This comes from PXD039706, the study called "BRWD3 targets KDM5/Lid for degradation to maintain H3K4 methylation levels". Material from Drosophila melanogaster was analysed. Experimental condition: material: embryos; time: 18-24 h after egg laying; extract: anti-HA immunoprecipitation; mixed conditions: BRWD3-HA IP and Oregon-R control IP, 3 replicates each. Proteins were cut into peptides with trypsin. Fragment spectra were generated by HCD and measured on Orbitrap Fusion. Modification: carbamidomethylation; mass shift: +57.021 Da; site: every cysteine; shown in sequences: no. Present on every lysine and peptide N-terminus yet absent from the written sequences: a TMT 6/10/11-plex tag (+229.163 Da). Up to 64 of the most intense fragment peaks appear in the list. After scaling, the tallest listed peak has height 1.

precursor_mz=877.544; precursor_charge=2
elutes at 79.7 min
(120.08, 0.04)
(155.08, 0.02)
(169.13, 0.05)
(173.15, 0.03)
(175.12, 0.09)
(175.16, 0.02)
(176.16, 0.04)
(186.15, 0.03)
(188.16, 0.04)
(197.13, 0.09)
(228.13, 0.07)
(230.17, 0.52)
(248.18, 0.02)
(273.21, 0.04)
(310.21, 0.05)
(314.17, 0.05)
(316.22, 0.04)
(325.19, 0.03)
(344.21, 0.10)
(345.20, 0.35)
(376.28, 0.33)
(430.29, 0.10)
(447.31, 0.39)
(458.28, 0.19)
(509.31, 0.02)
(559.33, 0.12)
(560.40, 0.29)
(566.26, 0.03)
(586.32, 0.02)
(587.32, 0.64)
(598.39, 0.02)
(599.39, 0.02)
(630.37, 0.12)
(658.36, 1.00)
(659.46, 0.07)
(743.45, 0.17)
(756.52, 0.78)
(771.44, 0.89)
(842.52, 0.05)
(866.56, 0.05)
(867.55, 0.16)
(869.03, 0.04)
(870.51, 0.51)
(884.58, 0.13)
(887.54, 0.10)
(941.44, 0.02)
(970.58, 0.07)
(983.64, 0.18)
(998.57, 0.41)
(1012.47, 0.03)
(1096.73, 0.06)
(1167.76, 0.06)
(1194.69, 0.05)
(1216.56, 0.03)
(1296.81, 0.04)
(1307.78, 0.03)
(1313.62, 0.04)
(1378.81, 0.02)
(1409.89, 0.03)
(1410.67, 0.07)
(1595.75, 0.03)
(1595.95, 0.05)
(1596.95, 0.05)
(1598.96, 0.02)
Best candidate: DLEAIVQPVIAK
Confidence: confident, 99%
Mods: only the fixed ones; Theoretical neutral mass: 1753.0755 Da; Bond coverage: 11 of 11; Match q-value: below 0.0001; Source protein: Endoplasmic reticulum chaperone BiP (Hsc70-3, P29844); Residues: 622-633; Taxon: Drosophila melanogaster; Precursor neutral mass: 1753.073 Da
Interpreted peaks: {"b4": 658.36, "b5": 771.44, "y5": 756.52, "b3": 587.32, "intact tag": 230.17, "b6": 870.51, "b7": 998.57, "y2": 447.31, "b1": 345.20, "y1": 376.28, "y3": 560.40, "b2": 458.28, "y7": 983.64, "a5": 743.45, "y6-17": 867.55, "y6": 884.58, "a4": 630.37, "a3": 559.33, "a2": 430.29, "internal PV": 197.13, "internal VQ": 228.13, "y4": 659.46, "a7": 970.58, "y8": 1096.73, "y9": 1167.76, "internal PVI": 310.21, "b9": 1194.69, "internal LEA": 314.17, "internal PV-28": 169.13, "a6": 842.52, "y10": 1296.81, "precursor-17^2": 869.03, "internal VQP": 325.19, "b10": 1307.78, "y11": 1409.89, "b11": 1378.81}